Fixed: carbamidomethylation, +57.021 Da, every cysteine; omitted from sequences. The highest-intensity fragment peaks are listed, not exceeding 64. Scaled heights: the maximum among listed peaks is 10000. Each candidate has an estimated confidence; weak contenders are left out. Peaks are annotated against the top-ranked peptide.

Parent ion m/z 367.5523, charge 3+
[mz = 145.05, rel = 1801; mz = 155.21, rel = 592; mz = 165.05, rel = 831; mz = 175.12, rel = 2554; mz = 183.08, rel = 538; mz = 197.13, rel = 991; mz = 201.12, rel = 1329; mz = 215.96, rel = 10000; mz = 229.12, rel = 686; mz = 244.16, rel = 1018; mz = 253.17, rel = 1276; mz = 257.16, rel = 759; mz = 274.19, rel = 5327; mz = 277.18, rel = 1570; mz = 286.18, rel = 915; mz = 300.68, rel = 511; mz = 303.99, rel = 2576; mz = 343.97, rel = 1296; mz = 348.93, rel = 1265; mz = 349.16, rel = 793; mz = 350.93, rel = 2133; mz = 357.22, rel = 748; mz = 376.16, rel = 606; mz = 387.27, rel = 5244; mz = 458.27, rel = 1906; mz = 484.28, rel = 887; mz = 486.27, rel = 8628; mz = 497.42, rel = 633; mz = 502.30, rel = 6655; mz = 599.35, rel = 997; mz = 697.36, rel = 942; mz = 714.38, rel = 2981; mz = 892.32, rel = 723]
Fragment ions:
486.27: b4
502.30: y4
274.19: y2
387.27: y3
714.38: b6
175.12: y1
458.27: a4
201.12: int LD-CO
253.17: b2-NH3
599.35: b5
484.28: y4-H2O
257.16: y2-NH3
357.22: b3
229.12: int LD
Best match: LRSELDIVR (highly likely); or LRSELDLVR (less likely)
Elemental formula: C47H85N15O15
Precursor error: +0.1 ppm
Matched intensity: 57%
Bonds covered: 6 of 8
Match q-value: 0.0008

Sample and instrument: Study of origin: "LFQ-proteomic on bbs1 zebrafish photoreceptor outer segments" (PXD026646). Species of origin: Danio rerio. Experimental condition: material: photoreceptor outer segments (retina); genotype: bbs1 knockout; time: adult, 5 months; extract: sucrose gradient enriched outer segments. enzyme=trypsin. Acquisition details: instrument Q Exactive HF, fragmentation HCD.